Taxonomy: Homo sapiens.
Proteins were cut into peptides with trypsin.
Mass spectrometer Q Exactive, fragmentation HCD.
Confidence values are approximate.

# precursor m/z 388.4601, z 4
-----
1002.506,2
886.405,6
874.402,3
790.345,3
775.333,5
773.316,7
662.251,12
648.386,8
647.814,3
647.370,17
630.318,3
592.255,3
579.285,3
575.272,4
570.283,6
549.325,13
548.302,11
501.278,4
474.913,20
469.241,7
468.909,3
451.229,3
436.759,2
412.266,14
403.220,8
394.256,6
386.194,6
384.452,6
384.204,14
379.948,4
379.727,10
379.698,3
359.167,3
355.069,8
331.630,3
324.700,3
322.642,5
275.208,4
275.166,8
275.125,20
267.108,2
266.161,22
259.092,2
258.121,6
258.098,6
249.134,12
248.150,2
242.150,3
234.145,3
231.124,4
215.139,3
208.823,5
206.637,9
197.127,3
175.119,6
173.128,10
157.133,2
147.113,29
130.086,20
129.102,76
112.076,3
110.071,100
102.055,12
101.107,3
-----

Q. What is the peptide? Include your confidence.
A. {"KHHEEEIVHHKK": "firm"}

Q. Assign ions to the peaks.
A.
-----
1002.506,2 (b8)
886.405,6 (b7-NH3)
874.402,3 (none)
790.345,3 (b6)
775.333,5 (none)
773.316,7 (b6-NH3)
662.251,12 (none)
648.386,8 (none)
647.814,3 (none)
647.370,17 (none)
630.318,3 (none)
592.255,3 (none)
579.285,3 (none)
575.272,4 (none)
570.283,6 (b9^2)
549.325,13 (y4)
548.302,11 (none)
501.278,4 (y8-H2O^2)
474.913,20 (y11^3)
469.241,7 (none)
468.909,3 (b11^3)
451.229,3 (none)
436.759,2 (y7-H2O^2)
412.266,14 (y3)
403.220,8 (b3)
394.256,6 (y3-H2O)
386.194,6 (b3-NH3)
384.452,6 (prec-NH3^4 isotope)
384.204,14 (prec-NH3^4)
379.948,4 (none)
379.727,10 (none)
379.698,3 (none)
359.167,3 (none)
355.069,8 (none)
331.630,3 (none)
324.700,3 (y5^2)
322.642,5 (b5-NH3^2)
275.208,4 (y2)
275.166,8 (y4^2)
275.125,20 (HH internal)
267.108,2 (HE internal)
266.161,22 (b2)
259.092,2 (EE internal)
258.121,6 (b4-NH3^2)
258.098,6 (none)
249.134,12 (b2-NH3)
248.150,2 (b2-H2O)
242.150,3 (none)
234.145,3 (none)
231.124,4 (none)
215.139,3 (none)
208.823,5 (none)
206.637,9 (y3^2)
197.127,3 (none)
175.119,6 (none)
173.128,10 (none)
157.133,2 (none)
147.113,29 (y1)
130.086,20 (y1-NH3)
129.102,76 (y1-H2O)
112.076,3 (none)
110.071,100 (immonium H)
102.055,12 (immonium E)
101.107,3 (a1)
-----

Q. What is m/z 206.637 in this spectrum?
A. m/z 206.637 represents y3^2, namely the last 3 residues (HKK), charge 2+.

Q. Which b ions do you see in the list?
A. b2, b3, b6, b8, b9 and b11.